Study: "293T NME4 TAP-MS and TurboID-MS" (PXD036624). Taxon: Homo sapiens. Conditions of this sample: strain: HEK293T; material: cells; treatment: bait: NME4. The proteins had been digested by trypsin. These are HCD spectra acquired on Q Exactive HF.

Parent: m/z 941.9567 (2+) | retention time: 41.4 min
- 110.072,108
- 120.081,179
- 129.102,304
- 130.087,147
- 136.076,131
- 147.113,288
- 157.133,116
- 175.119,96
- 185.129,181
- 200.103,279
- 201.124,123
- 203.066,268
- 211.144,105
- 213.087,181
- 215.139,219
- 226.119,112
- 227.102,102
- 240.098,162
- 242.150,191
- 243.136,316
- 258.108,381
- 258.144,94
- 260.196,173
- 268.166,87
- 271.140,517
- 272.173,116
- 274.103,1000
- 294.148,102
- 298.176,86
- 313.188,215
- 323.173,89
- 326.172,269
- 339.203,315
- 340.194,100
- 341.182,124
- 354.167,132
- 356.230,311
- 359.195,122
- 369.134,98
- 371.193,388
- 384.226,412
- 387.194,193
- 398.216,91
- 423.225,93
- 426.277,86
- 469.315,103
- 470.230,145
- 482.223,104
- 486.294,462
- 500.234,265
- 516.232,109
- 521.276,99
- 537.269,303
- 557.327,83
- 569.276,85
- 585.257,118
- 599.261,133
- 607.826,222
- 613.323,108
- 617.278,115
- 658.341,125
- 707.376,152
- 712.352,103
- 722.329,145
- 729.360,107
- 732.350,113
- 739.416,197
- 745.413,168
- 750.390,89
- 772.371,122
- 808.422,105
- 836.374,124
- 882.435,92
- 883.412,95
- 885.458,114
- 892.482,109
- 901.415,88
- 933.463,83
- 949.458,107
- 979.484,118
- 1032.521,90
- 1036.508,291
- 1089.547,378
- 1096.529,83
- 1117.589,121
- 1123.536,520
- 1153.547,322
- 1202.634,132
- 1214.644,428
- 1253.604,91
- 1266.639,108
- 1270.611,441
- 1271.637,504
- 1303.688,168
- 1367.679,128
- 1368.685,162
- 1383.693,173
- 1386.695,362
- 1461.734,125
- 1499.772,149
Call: LEQELFSGGNTGINFEK (prob. 90%)
Modified residues: none
Elemental formula: C83H127N21O29
Calculated mass: 1881.9109 Da
Precursor error: -6.4 ppm
Intensity explained: 25%
Backbone bonds with an ion: 12 of 16
Residues whose order the peaks leave open: L1-E2, G9-N10, G12-I13, F15-E16
Fragment annotation: 1123.536: y(11), 1270.611: y(12), 371.193: b(3), 243.136: b(2), 129.102: y(1)-H2O, 537.269: y(4), 1036.508: y(10), 147.113: y(1), 500.234: b(4), 215.139: a(2), 120.081: Imm-F, 1383.693: y(13), 707.376: y(6), 130.087: y(1)-NH3, 354.167: b(3)-NH3, 979.484: y(9), 613.323: b(5), 808.422: y(7), 482.223: b(4)-H2O, 258.144: y(2)-H2O, 423.225: y(3)